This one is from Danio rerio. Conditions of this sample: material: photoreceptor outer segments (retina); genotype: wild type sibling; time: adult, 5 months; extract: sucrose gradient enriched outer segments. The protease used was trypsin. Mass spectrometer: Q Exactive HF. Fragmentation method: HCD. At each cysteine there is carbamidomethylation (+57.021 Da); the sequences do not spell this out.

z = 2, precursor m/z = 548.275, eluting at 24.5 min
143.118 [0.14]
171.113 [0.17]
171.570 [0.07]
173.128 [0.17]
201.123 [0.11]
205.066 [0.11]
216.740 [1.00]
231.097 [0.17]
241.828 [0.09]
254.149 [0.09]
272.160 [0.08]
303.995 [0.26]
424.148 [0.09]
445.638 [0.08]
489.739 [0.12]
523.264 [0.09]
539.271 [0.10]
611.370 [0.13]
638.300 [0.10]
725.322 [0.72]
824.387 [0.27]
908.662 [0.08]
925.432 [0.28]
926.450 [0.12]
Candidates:
1. IGTVAM[Oxidation]SSSAR (probable)
Chemical formula: C43H78N14O17S; Intensity explained: 40%; Taxon: Danio rerio
Fragment assignments:
143.118 [0.14] = a(2)
171.113 [0.17] = b(2)
171.570 [0.07] = ?
173.128 [0.17] = ?
201.123 [0.11] = ?
205.066 [0.11] = ?
216.740 [1.00] = ?
231.097 [0.17] = ?
241.828 [0.09] = ?
254.149 [0.09] = b(3)-H2O
272.160 [0.08] = b(3)
303.995 [0.26] = ?
424.148 [0.09] = ?
445.638 [0.08] = ?
489.739 [0.12] = ?
523.264 [0.09] = ?
539.271 [0.10] = p-H2O²⁺
611.370 [0.13] = ?
638.300 [0.10] = ?
725.322 [0.72] = y(7)
824.387 [0.27] = y(8)
908.662 [0.08] = ?
925.432 [0.28] = y(9)
926.450 [0.12] = ?